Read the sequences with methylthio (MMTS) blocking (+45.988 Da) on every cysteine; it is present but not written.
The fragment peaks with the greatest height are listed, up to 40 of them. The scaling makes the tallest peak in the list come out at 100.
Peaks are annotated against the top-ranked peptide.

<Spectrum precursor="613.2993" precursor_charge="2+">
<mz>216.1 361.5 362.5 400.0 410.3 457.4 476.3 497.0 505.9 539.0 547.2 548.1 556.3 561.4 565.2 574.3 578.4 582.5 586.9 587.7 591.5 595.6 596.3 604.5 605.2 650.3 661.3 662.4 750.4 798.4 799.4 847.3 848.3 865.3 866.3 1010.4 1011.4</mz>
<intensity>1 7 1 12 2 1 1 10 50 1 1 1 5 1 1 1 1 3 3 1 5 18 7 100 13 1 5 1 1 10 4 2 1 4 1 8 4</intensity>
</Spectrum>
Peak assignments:
y6: 661.3
y7 +H: 798.4
y9 +PD: 1010.4
y9(2+): 505.9
y10(2+) +T: 556.3
b8: 865.3
y9-H2O(2+): 497.0
b4-H2O: 410.3
b6-NH3: 605.2
a4 or y7(2+): 400.0
y6 iso1: 662.4
y7 iso1: 799.4
b8 iso1: 866.3
y9 iso1: 1011.4
Peptide candidates:
* NTPDHGKDSVR, probability 99%
PTMs: none
Formula: C49H80N18O19
Monoisotopic mass: 1224.5847 Da
Precursor error: -0.5 ppm
Matched intensity: 44%
Backbone bonds with an ion: 5 of 10
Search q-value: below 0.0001
Measured neutral mass: 1224.584 Da
Stretches of unproven order: P3-D4, G6-D8, S9-R11

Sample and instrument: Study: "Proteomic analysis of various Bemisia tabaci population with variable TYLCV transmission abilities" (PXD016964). Sample from Bemisia tabaci. Sample details: material: whole adult insects; medium: cotton seedlings. Protein digestion was performed with trypsin. The data come from LTQ Orbitrap Velos. Expect fragment mass errors of up to 0.5 m/z.